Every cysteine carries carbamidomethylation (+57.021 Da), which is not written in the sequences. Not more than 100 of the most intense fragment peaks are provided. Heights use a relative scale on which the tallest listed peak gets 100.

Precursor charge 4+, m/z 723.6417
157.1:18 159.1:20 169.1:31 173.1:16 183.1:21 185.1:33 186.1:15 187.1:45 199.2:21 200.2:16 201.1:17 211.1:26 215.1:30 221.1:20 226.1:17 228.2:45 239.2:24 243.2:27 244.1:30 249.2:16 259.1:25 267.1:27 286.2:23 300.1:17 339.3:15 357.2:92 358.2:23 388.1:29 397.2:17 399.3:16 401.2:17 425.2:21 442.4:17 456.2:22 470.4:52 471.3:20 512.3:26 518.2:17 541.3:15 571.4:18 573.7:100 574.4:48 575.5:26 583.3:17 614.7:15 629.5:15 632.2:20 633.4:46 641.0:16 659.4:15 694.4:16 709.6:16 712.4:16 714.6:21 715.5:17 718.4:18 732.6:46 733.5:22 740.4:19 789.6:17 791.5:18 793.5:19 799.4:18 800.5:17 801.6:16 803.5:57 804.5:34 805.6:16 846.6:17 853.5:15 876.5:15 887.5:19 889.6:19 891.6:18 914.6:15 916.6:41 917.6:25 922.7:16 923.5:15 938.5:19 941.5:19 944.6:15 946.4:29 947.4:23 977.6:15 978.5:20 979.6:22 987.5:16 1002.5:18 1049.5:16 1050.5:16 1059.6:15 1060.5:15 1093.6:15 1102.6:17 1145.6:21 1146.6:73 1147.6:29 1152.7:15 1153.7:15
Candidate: no peptide assigned

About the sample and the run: Organism: Homo sapiens. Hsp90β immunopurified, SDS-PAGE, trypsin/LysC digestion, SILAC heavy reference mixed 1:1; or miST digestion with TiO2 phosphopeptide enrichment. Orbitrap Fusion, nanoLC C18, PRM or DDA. Acquisition instrument: Orbitrap Fusion. Low-resolution MS/MS; allow 0.5 m/z on fragment masses.